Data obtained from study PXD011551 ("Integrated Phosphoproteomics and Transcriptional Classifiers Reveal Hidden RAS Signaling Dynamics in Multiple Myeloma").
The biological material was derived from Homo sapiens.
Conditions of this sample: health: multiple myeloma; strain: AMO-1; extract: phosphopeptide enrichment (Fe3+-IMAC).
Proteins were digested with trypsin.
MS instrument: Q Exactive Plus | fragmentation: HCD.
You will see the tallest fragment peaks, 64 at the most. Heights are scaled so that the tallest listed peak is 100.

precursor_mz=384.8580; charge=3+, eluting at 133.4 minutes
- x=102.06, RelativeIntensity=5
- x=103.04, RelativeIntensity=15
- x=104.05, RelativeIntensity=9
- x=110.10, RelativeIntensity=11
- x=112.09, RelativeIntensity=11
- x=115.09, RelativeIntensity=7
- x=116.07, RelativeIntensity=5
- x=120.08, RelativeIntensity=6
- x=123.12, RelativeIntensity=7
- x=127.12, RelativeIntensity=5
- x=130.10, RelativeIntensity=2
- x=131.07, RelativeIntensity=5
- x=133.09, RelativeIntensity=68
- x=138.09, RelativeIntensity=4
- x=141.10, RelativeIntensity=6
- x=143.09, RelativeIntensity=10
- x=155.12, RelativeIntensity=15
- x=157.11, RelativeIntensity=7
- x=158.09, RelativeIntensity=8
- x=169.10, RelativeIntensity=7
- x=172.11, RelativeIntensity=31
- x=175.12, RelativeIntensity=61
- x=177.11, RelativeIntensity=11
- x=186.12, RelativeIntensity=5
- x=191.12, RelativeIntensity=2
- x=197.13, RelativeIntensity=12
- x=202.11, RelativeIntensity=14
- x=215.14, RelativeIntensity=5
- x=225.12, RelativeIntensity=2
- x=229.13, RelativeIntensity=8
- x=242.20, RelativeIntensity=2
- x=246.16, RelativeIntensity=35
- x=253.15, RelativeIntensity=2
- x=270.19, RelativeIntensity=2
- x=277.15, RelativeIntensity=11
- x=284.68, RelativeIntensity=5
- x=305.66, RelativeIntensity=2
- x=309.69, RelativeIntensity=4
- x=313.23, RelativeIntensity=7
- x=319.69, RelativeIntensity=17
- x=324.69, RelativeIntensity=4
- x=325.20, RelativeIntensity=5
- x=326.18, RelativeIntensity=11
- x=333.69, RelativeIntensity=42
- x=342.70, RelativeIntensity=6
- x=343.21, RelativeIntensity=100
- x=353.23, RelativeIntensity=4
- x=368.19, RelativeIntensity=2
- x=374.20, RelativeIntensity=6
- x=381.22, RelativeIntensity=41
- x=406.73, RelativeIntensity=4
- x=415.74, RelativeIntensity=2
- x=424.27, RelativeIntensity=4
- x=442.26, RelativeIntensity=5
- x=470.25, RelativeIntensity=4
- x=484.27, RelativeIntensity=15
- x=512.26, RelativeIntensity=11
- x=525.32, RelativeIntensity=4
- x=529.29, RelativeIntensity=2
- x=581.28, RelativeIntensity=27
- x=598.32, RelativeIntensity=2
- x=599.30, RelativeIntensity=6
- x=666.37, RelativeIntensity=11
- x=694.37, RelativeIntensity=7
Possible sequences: {"ELRMS[Phospho]LPAR": "99%"}
PTMs: phosphorylation on S5
Molecular formula: C45H82N15O16PS
Monoisotopic mass: 1151.5522 Da
Cleavages seen: 4 of 8
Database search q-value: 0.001
Source protein: Protein Shroom1 (SHROOM1, Q2M3G4)
Position in protein: 162-170
Species: Homo sapiens
Order not fixed by the main ion series: L2-L6
Peak labels: 102.06: a1, 104.05: M immonium, 112.09: R-NH3 immonium, 141.10: int. PA-CO, 157.11: y1-H2O, 158.09: y1-NH3, 169.10: int. PA, 172.11: y3++, 175.12: y1, 191.12: b3-H2O++, 215.14: a2, 225.12: b2-H2O, 229.13: y2-NH3, 242.20: int. LR-CO, 246.16: y2, 270.19: int. LR, 325.20: y3-H2O, 326.18: y3-NH3, 343.21: y3, 381.22: b3-H2O, 406.73: y7-H3PO4++, 512.26: y8++, 525.32: y5-H3PO4, 599.30: b5-H3PO4